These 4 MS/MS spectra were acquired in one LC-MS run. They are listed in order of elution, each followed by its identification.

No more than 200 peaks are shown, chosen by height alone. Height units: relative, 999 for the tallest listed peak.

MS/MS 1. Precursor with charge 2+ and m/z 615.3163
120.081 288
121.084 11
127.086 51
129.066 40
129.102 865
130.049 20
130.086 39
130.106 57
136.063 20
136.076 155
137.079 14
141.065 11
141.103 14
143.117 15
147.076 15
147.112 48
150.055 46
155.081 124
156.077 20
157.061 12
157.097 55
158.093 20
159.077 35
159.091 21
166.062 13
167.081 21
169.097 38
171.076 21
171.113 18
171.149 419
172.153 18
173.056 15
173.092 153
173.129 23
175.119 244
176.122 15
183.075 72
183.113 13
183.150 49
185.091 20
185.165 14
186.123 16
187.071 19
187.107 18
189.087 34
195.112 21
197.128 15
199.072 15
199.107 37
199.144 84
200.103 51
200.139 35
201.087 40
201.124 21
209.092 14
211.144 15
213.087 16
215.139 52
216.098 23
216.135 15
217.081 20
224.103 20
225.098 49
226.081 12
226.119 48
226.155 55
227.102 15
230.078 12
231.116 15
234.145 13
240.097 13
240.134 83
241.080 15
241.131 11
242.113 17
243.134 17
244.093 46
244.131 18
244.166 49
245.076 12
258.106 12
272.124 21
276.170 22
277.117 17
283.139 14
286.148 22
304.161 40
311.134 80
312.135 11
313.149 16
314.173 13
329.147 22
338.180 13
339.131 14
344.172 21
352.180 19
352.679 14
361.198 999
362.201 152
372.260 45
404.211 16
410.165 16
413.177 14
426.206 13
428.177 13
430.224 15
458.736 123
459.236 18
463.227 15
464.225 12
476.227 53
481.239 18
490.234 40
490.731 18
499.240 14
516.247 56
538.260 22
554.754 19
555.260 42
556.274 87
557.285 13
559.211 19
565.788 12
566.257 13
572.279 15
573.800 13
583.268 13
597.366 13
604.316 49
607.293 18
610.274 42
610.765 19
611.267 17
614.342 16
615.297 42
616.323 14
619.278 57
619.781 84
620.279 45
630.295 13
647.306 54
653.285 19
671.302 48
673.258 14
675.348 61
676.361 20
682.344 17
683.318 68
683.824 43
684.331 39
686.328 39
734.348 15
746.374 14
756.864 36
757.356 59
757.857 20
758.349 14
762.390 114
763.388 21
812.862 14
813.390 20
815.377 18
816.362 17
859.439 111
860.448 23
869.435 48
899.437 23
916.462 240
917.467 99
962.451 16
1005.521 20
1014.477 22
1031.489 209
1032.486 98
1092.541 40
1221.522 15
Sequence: VVDGPSAKDWR (confident)
Measured neutral mass: 1228.618 Da
Annotated peaks: 127.09 is int(GP-CO), 141.07 is int(SA-H2O), 155.08 is int(GP), 157.10 is int(PS-CO), 158.09 is y1-NH3, 159.08 is int(SA), 159.09 is imm W, 167.08 is int(PS-H2O), 171.15 is a2, 172.15 is a2 iso1, 173.06 is int(DG), 175.12 is y1, 176.12 is y1 iso1, 185.09 is int(PS), 199.14 is b2, 200.14 is int(AK), 216.14 is int(KD-CO), 224.10 is int(GPS-H2O), 242.11 is int(GPS), 244.13 is int(KD), 272.12 is int(VDG), 313.15 is int(GPSA), 314.17 is b3, 338.18 is y5^2, 344.17 is y2-NH3, 361.20 is y2, 362.20 is y2 iso1, 430.22 is y7^2, 458.74 is y8^2, 459.24 is y8^2 iso1, 476.23 is y3, 516.25 is y9^2, 565.79 is y10^2, 604.32 is y4, 675.35 is y5, 762.39 is y6, 763.39 is y6 iso1, 859.44 is y7, 860.45 is y7 iso1, 869.44 is b9, 899.44 is y8-NH3, 916.46 is y8, 917.47 is y8 iso1, 1031.49 is y9, 1032.49 is y9 iso1

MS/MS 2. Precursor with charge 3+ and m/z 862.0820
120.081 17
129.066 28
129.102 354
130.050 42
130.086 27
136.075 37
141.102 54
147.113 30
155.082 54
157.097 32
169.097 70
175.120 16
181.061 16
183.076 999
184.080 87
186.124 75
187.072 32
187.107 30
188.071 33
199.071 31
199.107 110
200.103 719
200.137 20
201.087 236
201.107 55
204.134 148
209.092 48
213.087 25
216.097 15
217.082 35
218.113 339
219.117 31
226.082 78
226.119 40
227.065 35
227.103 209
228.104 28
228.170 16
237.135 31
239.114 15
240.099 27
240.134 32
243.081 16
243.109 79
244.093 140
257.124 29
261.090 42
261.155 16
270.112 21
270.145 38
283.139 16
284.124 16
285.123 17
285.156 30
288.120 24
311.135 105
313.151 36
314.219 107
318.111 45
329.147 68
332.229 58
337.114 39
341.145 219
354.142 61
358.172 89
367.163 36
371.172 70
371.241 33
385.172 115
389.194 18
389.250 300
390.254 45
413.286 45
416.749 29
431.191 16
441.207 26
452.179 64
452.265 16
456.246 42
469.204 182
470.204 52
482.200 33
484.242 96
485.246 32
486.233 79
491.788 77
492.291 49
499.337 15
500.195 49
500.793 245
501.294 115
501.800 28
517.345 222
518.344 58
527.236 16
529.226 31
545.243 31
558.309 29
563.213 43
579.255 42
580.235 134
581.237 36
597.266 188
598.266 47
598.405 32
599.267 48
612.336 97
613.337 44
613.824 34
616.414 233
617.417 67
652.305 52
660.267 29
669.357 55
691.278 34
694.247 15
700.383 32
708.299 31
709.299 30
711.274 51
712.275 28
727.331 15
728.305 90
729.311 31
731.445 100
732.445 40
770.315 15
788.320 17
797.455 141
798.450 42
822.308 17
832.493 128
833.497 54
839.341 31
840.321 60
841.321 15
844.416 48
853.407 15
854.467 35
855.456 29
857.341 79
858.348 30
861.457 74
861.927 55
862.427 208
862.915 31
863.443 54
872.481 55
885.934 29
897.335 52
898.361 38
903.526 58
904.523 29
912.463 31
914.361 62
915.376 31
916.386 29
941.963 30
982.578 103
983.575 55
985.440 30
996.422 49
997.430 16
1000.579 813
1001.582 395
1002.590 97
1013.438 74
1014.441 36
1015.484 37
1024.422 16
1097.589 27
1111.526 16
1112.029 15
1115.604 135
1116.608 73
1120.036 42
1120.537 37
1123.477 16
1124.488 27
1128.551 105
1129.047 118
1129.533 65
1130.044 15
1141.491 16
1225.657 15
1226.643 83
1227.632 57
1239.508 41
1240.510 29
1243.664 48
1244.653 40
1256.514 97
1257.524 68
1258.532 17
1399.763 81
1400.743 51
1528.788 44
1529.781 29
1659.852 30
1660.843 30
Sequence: (ac)-SAQPENQQMEGVQDPATDVKGKGK (confident)
Measured neutral mass: 2583.224 Da
Annotated peaks: 129.10 is y1-H2O, 130.05 is b1, 130.09 is y1-NH3, 141.10 is int(PA-CO), 147.11 is y1, 157.10 is int(GV), 169.10 is int(PA), 183.08 is b2-H2O, 184.08 is b2-H2O iso1, 186.12 is y2-H2O, 187.07 is int(EG), 187.11 is y2-NH3, 199.07 is int(TD-H2O), 199.11 is int(PE-CO), 200.10 is int(AQ), 201.09 is b2, 201.11 is int(AQ) iso1, 204.13 is y2, 209.09 is int(PE-H2O), 213.09 is int(DP), 216.10 is int(EN-CO), 217.08 is int(TD), 226.08 is int(EN-H2O), 226.12 is int(QP), 227.10 is int(PE), 228.10 is int(PE) iso1, 228.17 is int(VK), 243.08 is int(ME-H2O), 243.11 is int(NQ), 244.09 is int(EN), 257.12 is int(QQ), 261.09 is int(ME), 270.15 is int(PAT), 284.12 is int(DPA), 285.16 is int(GVQ), 288.12 is int(ATD), 311.14 is b3-H2O, 314.22 is y3-H2O, 318.11 is int(MEG), 329.15 is b3, 332.23 is y3, 341.15 is int(PEN), 371.24 is y4-H2O, 385.17 is int(DPAT), 389.25 is y4, 390.25 is y4 iso1, 413.29 is int(VKGK), 416.75 is y8^2, 452.27 is y9^2, 469.20 is int(QPEN), 470.20 is int(QPEN) iso1, 484.24 is int(PATDV), 485.25 is int(PATDV) iso1, 491.79 is y10-H2O^2, 492.29 is y10-H2O^2 iso1, 500.79 is y10^2, 501.29 is y10^2 iso1, 501.80 is y10^2 iso2, 517.35 is y5, 518.34 is y5 iso1, 558.31 is y11^2, 597.27 is int(PENQQ), 598.27 is int(PENQQ) iso1, 612.34 is int(PATDVK), 613.34 is int(PATDVK) iso1, 613.82 is y12-NH3^2, 616.41 is y6, 617.42 is y6 iso1, 700.38 is y14^2, 728.31 is int(PENQQM), 729.31 is int(PENQQM) iso1, 731.45 is y7, 732.45 is y7 iso1, 832.49 is y8, 833.50 is y8 iso1, 885.93 is y17-NH3^2, 903.53 is y9, 904.52 is y9 iso1, 1000.58 is y10, 1001.58 is y10 iso1, 1002.59 is y10 iso2, 1097.59 is y11-H2O, 1115.60 is y11, 1116.61 is y11 iso1, 1120.04 is y21-NH3^2, 1120.54 is y21-NH3^2 iso1, 1128.55 is y21^2, 1129.05 is y21^2 iso1, 1225.66 is y12-H2O, 1226.64 is y12-NH3, 1243.66 is y12, 1399.76 is y14, 1528.79 is y15, 1529.78 is y15 iso1

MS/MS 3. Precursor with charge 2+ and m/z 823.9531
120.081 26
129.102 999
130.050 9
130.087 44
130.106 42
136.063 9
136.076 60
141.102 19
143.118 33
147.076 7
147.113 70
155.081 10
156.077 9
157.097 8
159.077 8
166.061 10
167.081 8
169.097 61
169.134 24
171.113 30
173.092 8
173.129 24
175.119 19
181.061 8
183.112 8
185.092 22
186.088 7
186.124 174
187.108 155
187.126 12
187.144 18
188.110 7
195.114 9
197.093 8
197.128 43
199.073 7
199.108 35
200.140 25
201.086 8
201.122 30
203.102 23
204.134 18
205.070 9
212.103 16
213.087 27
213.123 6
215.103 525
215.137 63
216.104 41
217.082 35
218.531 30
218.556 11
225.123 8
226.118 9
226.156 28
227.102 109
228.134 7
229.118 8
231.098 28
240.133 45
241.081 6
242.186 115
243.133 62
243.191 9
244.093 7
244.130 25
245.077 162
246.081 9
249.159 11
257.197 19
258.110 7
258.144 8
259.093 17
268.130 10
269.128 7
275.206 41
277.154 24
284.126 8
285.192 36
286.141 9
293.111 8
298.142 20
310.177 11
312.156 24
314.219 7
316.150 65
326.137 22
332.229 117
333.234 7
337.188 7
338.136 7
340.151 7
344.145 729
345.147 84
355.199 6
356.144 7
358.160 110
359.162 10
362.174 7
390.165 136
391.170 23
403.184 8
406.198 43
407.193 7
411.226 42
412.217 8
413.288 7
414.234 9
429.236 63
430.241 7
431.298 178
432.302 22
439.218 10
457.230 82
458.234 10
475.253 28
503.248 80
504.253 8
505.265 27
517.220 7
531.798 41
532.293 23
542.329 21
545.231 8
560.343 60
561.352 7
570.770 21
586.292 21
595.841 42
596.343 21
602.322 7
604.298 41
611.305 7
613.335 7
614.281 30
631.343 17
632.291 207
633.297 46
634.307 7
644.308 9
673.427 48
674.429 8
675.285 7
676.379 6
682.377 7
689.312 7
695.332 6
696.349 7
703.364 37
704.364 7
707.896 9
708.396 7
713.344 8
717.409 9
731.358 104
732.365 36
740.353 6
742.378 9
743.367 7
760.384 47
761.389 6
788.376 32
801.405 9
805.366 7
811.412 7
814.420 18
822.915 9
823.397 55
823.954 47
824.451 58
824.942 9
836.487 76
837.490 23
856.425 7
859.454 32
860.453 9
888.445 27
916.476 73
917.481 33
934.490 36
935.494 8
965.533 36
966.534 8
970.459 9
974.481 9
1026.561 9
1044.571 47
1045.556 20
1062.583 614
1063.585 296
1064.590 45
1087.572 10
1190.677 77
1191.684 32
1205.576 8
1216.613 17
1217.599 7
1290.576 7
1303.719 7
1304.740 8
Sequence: VDELKPEYLEVGKK (confident)
Measured neutral mass: 1645.892 Da
Annotated peaks: 129.10 is y1-H2O, 130.09 is y1-NH3, 130.11 is y1-H2O iso1, 136.08 is imm Y, 147.11 is y1, 157.10 is int(VG), 186.12 is int(GK), 187.11 is a2, 187.13 is int(GK) iso1, 188.11 is a2 iso1, 197.09 is b2-H2O, 199.11 is int(PE-CO), 201.12 is int(EV-CO), 215.10 is b2, 215.14 is int(EL-CO), 216.10 is b2 iso1, 217.08 is int(DE-CO), 225.12 is int(EL-H2O), 226.16 is int(KP), 227.10 is int(PE), 229.12 is int(EV), 242.19 is int(LK), 243.13 is int(EL), 243.19 is int(LK) iso1, 245.08 is int(DE), 246.08 is int(DE) iso1, 249.16 is int(YL-CO), 257.20 is y2-H2O, 268.13 is int(EVG-H2O), 275.21 is y2, 277.15 is int(YL), 285.19 is int(VGK), 286.14 is int(EVG), 293.11 is int(EY), 314.22 is y3-H2O, 316.15 is a3, 326.14 is b3-H2O, 332.23 is y3, 333.23 is y3 iso1, 337.19 is int(KPE-H2O), 340.15 is int(DEL-H2O), 344.15 is b3, 345.15 is b3 iso1, 355.20 is int(KPE), 358.16 is int(DEL), 359.16 is int(DEL) iso1, 390.17 is int(PEY), 391.17 is int(PEY) iso1, 406.20 is int(EYL), 413.29 is y4-H2O, 414.23 is int(EVGK), 429.24 is a4, 430.24 is a4 iso1, 431.30 is y4, 432.30 is y4 iso1, 439.22 is b4-H2O, 457.23 is b4, 458.23 is b4 iso1, 503.25 is int(PEYL), 504.25 is int(PEYL) iso1, 505.27 is int(YLEV), 531.80 is y9^2, 542.33 is y5-H2O, 560.34 is y5, 561.35 is y5 iso1, 595.84 is y10^2, 596.34 is y10^2 iso1, 632.29 is int(PEYLE), 633.30 is int(PEYLE) iso1, 673.43 is y6, 674.43 is y6 iso1, 682.38 is b6, 707.90 is y12-H2O^2, 708.40 is y12-H2O^2 iso1, 731.36 is int(PEYLEV), 732.37 is int(PEYLEV) iso1, 811.41 is b7, 823.95 is precursor^2, 824.45 is precursor^2 iso1, 836.49 is y7, 837.49 is y7 iso1, 965.53 is y8, 966.53 is y8 iso1, 974.48 is b8, 1044.57 is y9-H2O, 1045.56 is y9-NH3, 1062.58 is y9, 1063.59 is y9 iso1, 1064.59 is y9 iso2, 1087.57 is b9, 1190.68 is y10, 1191.68 is y10 iso1, 1216.61 is b10

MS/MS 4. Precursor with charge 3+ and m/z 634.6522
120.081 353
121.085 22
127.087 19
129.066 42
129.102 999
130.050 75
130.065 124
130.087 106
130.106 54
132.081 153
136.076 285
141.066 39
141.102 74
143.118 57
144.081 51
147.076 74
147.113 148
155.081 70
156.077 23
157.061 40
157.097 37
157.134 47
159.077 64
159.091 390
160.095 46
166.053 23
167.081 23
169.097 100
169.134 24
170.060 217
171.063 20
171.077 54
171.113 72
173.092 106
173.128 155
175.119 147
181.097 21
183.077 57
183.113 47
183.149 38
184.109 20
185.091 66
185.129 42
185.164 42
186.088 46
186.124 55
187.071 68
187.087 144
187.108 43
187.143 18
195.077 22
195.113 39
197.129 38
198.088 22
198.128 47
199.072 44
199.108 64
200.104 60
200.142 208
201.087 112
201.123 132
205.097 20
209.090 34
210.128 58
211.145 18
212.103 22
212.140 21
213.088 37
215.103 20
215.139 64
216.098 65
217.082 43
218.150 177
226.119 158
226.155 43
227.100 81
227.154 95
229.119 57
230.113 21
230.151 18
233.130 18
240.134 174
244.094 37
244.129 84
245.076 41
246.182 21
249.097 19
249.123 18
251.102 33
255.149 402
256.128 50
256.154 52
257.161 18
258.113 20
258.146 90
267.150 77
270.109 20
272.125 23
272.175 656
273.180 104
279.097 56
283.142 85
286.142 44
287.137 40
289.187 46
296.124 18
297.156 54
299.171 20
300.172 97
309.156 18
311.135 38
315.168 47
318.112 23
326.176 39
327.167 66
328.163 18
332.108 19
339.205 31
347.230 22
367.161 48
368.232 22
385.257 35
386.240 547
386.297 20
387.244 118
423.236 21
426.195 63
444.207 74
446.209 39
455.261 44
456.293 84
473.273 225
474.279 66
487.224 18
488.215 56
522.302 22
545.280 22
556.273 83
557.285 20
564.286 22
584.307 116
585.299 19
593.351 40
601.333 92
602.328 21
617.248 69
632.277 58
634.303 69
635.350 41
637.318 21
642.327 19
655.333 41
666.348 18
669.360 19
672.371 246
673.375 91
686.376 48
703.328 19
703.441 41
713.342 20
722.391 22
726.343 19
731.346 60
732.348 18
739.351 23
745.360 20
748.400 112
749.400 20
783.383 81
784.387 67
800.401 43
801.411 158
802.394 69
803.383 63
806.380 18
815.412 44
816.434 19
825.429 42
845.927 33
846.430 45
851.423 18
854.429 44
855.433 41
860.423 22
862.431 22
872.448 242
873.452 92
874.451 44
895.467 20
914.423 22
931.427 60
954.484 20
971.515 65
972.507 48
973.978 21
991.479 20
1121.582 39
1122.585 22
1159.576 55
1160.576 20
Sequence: WIADKEGMVAEAQSPAAK (confident)
Measured neutral mass: 1900.935 Da
Annotated peaks: 129.10 is y1-H2O, 130.09 is y1-NH3, 147.11 is y1, 159.09 is imm W, 160.10 is imm W iso1, 201.12 is y2-NH3, 218.15 is y2, 240.13 is int(PAA), 256.13 is int(SPA), 272.13 is int(AEA), 272.18 is a2, 273.18 is a2 iso1, 287.14 is int(AQS), 289.19 is y3, 300.17 is b2, 315.17 is int(ADK), 318.11 is int(EGM), 327.17 is int(SPAA), 368.23 is y4-H2O, 386.24 is y4, 387.24 is y4 iso1, 444.21 is int(ADKE), 446.21 is int(KEGM), 455.26 is y5-H2O, 473.27 is y5, 474.28 is y5 iso1, 584.31 is y6-NH3, 601.33 is y6, 672.37 is y7, 673.38 is y7 iso1, 726.34 is b6-NH3, 800.40 is b7, 801.41 is y8, 854.43 is y9-H2O, 855.43 is y9-H2O iso1, 872.45 is y9, 873.45 is y9 iso1, 874.45 is y9 iso2, 931.43 is b8, 954.48 is y10-NH3, 971.52 is y10, 1159.58 is y12, 1160.58 is y12 iso1

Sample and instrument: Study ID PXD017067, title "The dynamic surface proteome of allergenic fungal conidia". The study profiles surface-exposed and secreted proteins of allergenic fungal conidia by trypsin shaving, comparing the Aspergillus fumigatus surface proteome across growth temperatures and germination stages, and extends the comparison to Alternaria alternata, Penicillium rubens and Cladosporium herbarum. The sample: organism: Alternaria alternata; material: resting conidia. The enzyme used for digestion was trypsin. Spectrometer: Q Exactive.